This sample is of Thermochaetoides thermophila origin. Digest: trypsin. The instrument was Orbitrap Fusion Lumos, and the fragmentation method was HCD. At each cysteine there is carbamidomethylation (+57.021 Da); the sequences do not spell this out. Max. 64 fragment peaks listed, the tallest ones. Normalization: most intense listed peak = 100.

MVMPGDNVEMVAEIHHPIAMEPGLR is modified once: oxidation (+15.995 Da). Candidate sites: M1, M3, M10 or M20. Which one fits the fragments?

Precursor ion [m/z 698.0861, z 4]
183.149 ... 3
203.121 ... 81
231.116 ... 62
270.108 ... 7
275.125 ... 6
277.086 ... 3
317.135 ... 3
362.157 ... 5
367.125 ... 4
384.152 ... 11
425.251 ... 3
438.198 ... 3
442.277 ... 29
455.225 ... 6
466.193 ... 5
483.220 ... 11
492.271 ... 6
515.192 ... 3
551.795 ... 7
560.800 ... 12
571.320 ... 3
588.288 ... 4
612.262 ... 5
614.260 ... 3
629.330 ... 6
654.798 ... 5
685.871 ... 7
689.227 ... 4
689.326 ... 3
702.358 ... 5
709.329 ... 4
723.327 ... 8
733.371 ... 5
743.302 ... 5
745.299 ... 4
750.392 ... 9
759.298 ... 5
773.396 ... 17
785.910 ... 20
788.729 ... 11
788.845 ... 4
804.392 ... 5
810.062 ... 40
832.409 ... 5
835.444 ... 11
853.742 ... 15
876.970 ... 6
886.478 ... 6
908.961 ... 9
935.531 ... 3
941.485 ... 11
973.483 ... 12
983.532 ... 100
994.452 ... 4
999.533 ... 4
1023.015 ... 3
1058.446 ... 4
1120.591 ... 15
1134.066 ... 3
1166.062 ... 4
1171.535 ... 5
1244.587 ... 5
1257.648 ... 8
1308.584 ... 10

y22+++ at 810.062, y16++ at 908.961 and y17++ at 973.483 can be matched with the modification on M10, but not with it on M3. The fragment evidence, b2 at 231.116, y22+++ at 810.062 and y23+++ at 853.742, agrees with M10 but not with M1. Agreement with y7 at 773.396, y14++ at 785.910 and y9 at 983.532 is found for M10 but not for M20. The modification is located at M10, i.e. MVMPGDNVEM[+15.9949]VAEIHHPIAMEPGLR.

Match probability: 0.99
Interpreted peaks: y4 442.277 | y5 571.320 | y6 702.358 | y7 773.396 | y8 886.478 | y9 983.532 | y9++ 492.271 | y10 1120.591 | y10++ 560.800 | y11 1257.648 | y11++ 629.330 | y12++ 685.871 | y13++ 750.392 | y14++ 785.910 | y15++ 835.444 | y16++ 908.961 | y17++ 973.483 | y18++ 1023.015 | y21++ 1166.062 | y22+++ 810.062 | y23+++ 853.742 | b2 231.116 | b3 362.157 | b7 745.299 | y4-NH3 425.251 | y10-H2O++ 551.795 | y17-CH4SO++ 941.485 | y21-CH4SO++ 1134.066 | a2 203.121 | PGD internal 270.108 | HH internal 275.125 | EM[+15.9949] internal 277.086 | PGDN internal 384.152 | PGDNV internal 483.220 | PGDNVE internal 612.262